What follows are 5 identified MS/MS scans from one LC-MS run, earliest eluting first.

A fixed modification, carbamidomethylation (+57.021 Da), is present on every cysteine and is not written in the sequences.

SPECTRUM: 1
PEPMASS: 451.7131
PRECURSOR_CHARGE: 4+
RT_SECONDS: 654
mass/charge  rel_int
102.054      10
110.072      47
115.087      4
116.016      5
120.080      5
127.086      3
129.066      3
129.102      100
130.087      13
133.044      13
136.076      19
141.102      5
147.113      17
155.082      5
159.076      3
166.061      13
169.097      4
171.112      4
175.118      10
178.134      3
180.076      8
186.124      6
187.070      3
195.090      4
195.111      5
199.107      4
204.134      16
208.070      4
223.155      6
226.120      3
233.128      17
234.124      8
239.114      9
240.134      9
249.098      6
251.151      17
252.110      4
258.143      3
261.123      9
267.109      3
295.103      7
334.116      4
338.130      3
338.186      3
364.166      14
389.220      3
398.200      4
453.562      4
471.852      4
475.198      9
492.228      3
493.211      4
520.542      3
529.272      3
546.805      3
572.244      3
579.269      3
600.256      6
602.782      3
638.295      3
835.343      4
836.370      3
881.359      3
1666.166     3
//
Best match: IHTGEKPYQCPECGK
Confidence: high, 90%
Share of listed intensity explained: 55%
Order not shown by the fragments: I1-H2, T3-P11
Peak labels:
m/z 147.113: y1
m/z 204.134: y2
m/z 364.166: y3
m/z 493.211: y4
m/z 251.151: b2
m/z 129.102: y1-H2O
m/z 130.087: y1-NH3
m/z 186.124: y2-H2O
m/z 475.198: y4-H2O
m/z 223.155: a2
m/z 389.220: int KPY
m/z 102.054: imm(E)
m/z 110.072: imm(H)
m/z 133.044: imm(C(cam))
m/z 136.076: imm(Y)

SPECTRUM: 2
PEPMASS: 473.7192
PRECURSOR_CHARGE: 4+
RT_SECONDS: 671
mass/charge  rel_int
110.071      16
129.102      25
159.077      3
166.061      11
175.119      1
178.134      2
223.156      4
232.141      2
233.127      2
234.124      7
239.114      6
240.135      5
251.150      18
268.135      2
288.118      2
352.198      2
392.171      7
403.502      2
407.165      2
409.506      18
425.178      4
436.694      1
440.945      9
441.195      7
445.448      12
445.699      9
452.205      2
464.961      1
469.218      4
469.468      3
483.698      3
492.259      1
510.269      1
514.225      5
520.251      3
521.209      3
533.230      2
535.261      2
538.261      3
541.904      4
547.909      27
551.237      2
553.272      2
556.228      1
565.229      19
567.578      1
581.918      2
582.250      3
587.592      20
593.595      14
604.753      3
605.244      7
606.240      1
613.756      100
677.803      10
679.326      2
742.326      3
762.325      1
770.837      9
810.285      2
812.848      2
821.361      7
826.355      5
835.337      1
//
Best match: IHTGEKPYRCEECGR
Confidence: very high, 99%
Share of listed intensity explained: 74%
Order not shown by the fragments: C10-E11
Peak labels:
m/z 175.119: y1
m/z 232.141: y2
m/z 392.171: y3
m/z 521.209: y4
m/z 810.285: y6
m/z 483.698: y7²⁺
m/z 565.229: y8²⁺
m/z 613.756: y9²⁺
m/z 409.506: y9³⁺
m/z 677.803: y10²⁺
m/z 452.205: y10³⁺
m/z 742.326: y11²⁺
m/z 770.837: y12²⁺
m/z 514.225: y12³⁺
m/z 821.361: y13²⁺
m/z 547.909: y13³⁺
m/z 593.595: y14³⁺
m/z 445.448: y14⁴⁺
m/z 251.150: b2
m/z 352.198: b3
m/z 538.261: b5
m/z 556.228: y8-H2O²⁺
m/z 604.753: y9-H2O²⁺
m/z 605.244: y9-NH3²⁺
m/z 762.325: y12-NH3²⁺
m/z 812.848: y13-NH3²⁺
m/z 520.251: b5-H2O
m/z 223.156: a2
m/z 510.269: a5
m/z 469.218: parent-H2O⁴⁺
m/z 159.077: int TG
m/z 239.114: int HT
m/z 288.118: int TGE
m/z 425.178: int HTGE
m/z 835.337: int PYRCEE
m/z 110.071: imm(H)
m/z 445.699: y14⁴⁺ M+1
m/z 469.468: parent-H2O⁴⁺ M+1

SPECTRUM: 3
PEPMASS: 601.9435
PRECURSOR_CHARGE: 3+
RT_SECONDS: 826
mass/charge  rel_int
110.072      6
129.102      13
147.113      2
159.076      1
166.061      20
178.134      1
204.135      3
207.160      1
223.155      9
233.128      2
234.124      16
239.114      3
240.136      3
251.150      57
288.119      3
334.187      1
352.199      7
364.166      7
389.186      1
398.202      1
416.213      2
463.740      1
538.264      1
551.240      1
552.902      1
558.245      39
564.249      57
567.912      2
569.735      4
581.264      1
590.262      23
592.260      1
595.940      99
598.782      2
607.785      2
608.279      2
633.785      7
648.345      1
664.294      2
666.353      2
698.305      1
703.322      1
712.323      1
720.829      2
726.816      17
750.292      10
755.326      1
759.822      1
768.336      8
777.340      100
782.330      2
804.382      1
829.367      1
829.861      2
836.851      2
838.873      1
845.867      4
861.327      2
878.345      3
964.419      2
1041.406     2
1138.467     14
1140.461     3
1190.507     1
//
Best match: IHTGEKPYQCPECGK
Confidence: very high, 99%
Share of listed intensity explained: 81%
Order not shown by the fragments: P11-E12
Peak labels:
m/z 147.113: y1
m/z 204.135: y2
m/z 364.166: y3
m/z 590.262: y5
m/z 750.292: y6
m/z 878.345: y7
m/z 1041.406: y8
m/z 1138.467: y9
m/z 569.735: y9²⁺
m/z 633.785: y10²⁺
m/z 698.305: y11²⁺
m/z 726.816: y12²⁺
m/z 777.340: y13²⁺
m/z 845.867: y14²⁺
m/z 564.249: y14³⁺
m/z 251.150: b2
m/z 352.199: b3
m/z 538.264: b5
m/z 666.353: b6
m/z 463.740: b8²⁺
m/z 607.785: b10²⁺
m/z 720.829: b12²⁺
m/z 829.367: b14²⁺
m/z 129.102: y1-H2O
m/z 861.327: y7-NH3
m/z 768.336: y13-H2O²⁺
m/z 334.187: b3-H2O
m/z 648.345: b6-H2O
m/z 598.782: b10-H2O²⁺
m/z 712.323: b12-NH3²⁺
m/z 223.155: a2
m/z 595.940: parent-H2O³⁺
m/z 159.076: int TG
m/z 239.114: int HT
m/z 288.119: int TGE
m/z 416.213: int TGEK
m/z 110.072: imm(H)
m/z 829.861: b14²⁺ M+1

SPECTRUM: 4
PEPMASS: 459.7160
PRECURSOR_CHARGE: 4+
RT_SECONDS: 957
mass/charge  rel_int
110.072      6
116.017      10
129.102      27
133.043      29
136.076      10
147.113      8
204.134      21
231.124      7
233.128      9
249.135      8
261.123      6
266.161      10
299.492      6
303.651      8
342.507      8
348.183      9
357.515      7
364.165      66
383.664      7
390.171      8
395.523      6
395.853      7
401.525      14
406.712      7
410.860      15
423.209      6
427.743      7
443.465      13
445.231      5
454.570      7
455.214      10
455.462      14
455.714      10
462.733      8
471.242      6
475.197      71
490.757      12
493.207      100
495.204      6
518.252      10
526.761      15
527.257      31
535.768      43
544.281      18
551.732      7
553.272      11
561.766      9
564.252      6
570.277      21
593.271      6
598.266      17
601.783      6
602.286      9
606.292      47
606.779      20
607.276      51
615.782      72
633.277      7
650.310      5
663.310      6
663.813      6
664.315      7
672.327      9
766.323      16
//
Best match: KHTGEKPYECLECGK
Confidence: very high, 99%
Share of listed intensity explained: 70%
Order not shown by the fragments: K1-H2, T3-E5, K6-Y8
Peak labels:
m/z 147.113: y1
m/z 204.134: y2
m/z 364.165: y3
m/z 493.207: y4
m/z 606.292: y5
m/z 303.651: y5²⁺
m/z 766.323: y6
m/z 383.664: y6²⁺
m/z 266.161: b2
m/z 553.272: b5
m/z 471.242: b8²⁺
m/z 535.768: b9²⁺
m/z 357.515: b9³⁺
m/z 615.782: b10²⁺
m/z 410.860: b10³⁺
m/z 672.327: b11²⁺
m/z 129.102: y1-H2O
m/z 475.197: y4-H2O
m/z 249.135: b2-NH3
m/z 462.733: b8-NH3²⁺
m/z 526.761: b9-H2O²⁺
m/z 527.257: b9-NH3²⁺
m/z 606.779: b10-H2O²⁺
m/z 663.813: b11-NH3²⁺
m/z 455.214: parent-H2O⁴⁺
m/z 455.462: parent-NH3⁴⁺
m/z 233.128: int PY-CO
m/z 261.123: int PY
m/z 110.072: imm(H)
m/z 133.043: imm(C(cam))
m/z 136.076: imm(Y)
m/z 455.714: parent-NH3⁴⁺ M+1
m/z 664.315: b11-NH3²⁺ M+1

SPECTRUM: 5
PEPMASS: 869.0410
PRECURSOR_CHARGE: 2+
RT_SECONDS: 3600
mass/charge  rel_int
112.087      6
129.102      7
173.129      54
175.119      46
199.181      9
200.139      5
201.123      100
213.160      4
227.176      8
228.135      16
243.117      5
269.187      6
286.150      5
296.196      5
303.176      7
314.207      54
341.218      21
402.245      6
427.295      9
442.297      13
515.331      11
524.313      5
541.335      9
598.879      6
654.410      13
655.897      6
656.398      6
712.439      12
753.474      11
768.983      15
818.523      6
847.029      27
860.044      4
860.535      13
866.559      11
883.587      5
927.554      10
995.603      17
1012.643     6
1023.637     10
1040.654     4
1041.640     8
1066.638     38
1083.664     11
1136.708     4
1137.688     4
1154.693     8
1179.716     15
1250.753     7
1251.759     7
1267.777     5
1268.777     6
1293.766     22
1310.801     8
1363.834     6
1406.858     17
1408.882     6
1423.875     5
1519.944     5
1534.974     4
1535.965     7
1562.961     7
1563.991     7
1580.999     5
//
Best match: TVILNIAEIVRLVQR
Confidence: very high, 99%
Share of listed intensity explained: 82%
Order not shown by the fragments: I9-V10
Peak labels:
m/z 175.119: y1
m/z 303.176: y2
m/z 402.245: y3
m/z 515.331: y4
m/z 883.587: y7
m/z 442.297: y7²⁺
m/z 1012.643: y8
m/z 1083.664: y9
m/z 598.879: y10²⁺
m/z 1310.801: y11
m/z 655.897: y11²⁺
m/z 1423.875: y12
m/z 712.439: y12²⁺
m/z 768.983: y13²⁺
m/z 818.523: y14²⁺
m/z 201.123: b2
m/z 314.207: b3
m/z 427.295: b4
m/z 541.335: b5
m/z 654.410: b6
m/z 1066.638: b10
m/z 1562.961: b14
m/z 286.150: y2-NH3
m/z 753.474: y6-NH3
m/z 866.559: y7-NH3
m/z 995.603: y8-NH3
m/z 1179.716: y10-NH3
m/z 1293.766: y11-NH3
m/z 1406.858: y12-NH3
m/z 1519.944: y13-NH3
m/z 296.196: b3-H2O
m/z 524.313: b5-NH3
m/z 173.129: a2
m/z 1534.974: a14
m/z 860.044: parent-H2O²⁺
m/z 860.535: parent-NH3²⁺
m/z 199.181: int IL-CO
m/z 200.139: int LN-CO
m/z 213.160: int VI
m/z 227.176: int IL
m/z 228.135: int LN
m/z 341.218: int ILN
m/z 112.087: imm(R-NH3)
m/z 656.398: y11²⁺ M+1
m/z 1535.965: a14 M+1

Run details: Recorded for this sample: run type: standard. Peptides were fragmented with HCD. No biological sample was used; the peptides were synthesised.